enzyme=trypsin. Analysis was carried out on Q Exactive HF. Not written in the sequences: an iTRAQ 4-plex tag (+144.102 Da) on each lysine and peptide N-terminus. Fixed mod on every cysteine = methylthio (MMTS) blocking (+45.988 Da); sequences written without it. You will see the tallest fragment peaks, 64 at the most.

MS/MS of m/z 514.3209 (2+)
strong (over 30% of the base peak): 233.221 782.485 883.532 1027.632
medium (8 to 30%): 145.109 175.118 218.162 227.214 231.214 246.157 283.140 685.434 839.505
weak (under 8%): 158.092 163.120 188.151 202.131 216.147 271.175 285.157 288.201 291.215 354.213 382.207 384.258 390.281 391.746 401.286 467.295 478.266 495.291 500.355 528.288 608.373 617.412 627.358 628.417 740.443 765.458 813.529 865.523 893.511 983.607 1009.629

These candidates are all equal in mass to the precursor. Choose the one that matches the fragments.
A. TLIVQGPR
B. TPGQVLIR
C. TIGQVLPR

B - TPGQVLIR.

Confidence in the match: 0.99
Explained peaks: y7 782.485, precursor 1027.632, a1 218.162, whole tag 145.109, b1 246.157, y1 175.118, y6 685.434, internal PGQ 283.140, internal PGQV 382.207, internal PGQVL 495.291, y7-NH3 765.458, b5 627.358, b6 740.443, b4 528.288, y3 401.286, y4 500.355, y7 2+ 391.746, y3-NH3 384.258, y5 628.417, y2 288.201, y1-NH3 158.092, y2-NH3 271.175, internal PGQVLI 608.373, internal GQV 285.157